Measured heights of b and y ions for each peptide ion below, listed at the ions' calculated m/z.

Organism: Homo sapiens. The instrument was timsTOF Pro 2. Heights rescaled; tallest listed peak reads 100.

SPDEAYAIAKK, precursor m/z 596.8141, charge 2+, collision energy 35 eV
275.2078 [16] "y2"
300.1190 [8] "b3"
346.2449 [33] "y3"
429.1616 [89] "b4"
459.3289 [100] "y4"
500.1987 [23] "b5"
530.3661 [39] "y5"
663.2620 [66] "b6"
693.4294 [96] "y6"
734.2991 [39] "b7"
764.4665 [55] "y7"
847.3832 [24] "b8"
893.5091 [39] "y8"
918.4203 [24] "b9"
1008.5360 [51] "y9"
1046.5153 [26] "b10"
1105.5887 [17] "y10"

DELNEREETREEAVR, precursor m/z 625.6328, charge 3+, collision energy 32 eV
430.7329 [94] "y7²⁺"
495.2542 [100] "y8²⁺"
603.3097 [73] "y5"
886.3901 [62] "b7"
1015.4327 [76] "b8"

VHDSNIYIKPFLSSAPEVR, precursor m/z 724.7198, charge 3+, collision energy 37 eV
237.1346 [38] "b2"
439.1936 [35] "b4"
500.2827 [33] "y4"
551.7982 [54] "y10²⁺"
553.2365 [25] "b5"
571.3198 [29] "y5"
584.3115 [49] "b10²⁺"
615.8457 [54] "y11²⁺"
658.3519 [38] "y6"
666.3206 [47] "b6"
672.3877 [6] "y12²⁺"
714.3877 [100] "b12²⁺"
745.3839 [47] "y7"
753.9194 [29] "y13²⁺"
757.9037 [70] "b13²⁺"
810.4614 [39] "y14²⁺"
829.3839 [41] "b7"
858.4680 [38] "y8"
867.4828 [47] "y15²⁺"
910.9989 [61] "y16²⁺"
942.4680 [32] "b8"
968.5124 [32] "y17²⁺"
1005.5364 [28] "y9"
1037.0419 [15] "y18²⁺"
1070.5629 [37] "b9"
1102.5891 [55] "y10"
1230.6841 [37] "y11"

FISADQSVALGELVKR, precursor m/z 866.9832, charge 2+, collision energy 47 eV
261.1598 [45] "b2"
303.2139 [61] "y2"
348.1918 [57] "b3"
402.2823 [24] "y3"
515.3664 [38] "y4"
534.2559 [51] "b5"
644.4090 [29] "y5"
662.3144 [30] "b6"
701.4304 [39] "y6"
749.3464 [40] "b7"
814.5145 [19] "y7"
848.4149 [34] "b8"
885.5516 [100] "y8"
984.6201 [25] "y9"
1032.5360 [31] "b10"
1071.6521 [47] "y10"
1199.7107 [30] "y11"
1314.7375 [28] "y12"
1385.7747 [24] "y13"
1472.8068 [29] "y14"

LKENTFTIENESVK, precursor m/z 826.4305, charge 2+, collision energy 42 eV
242.1863 [55] "b2"
371.2289 [57] "b3"
485.2718 [39] "b4"
586.3195 [33] "b5"
705.3414 [46] "y6"
733.3879 [86] "b6"
818.4254 [100] "y7"
834.4356 [46] "b7"
919.4731 [32] "y8"
947.5197 [26] "b8"
1066.5415 [44] "y9"
1076.5623 [43] "b9"
1167.5892 [53] "y10"
1281.6321 [45] "y11"
1319.6478 [32] "b11"
1406.6798 [32] "b12"
1410.6747 [48] "y12"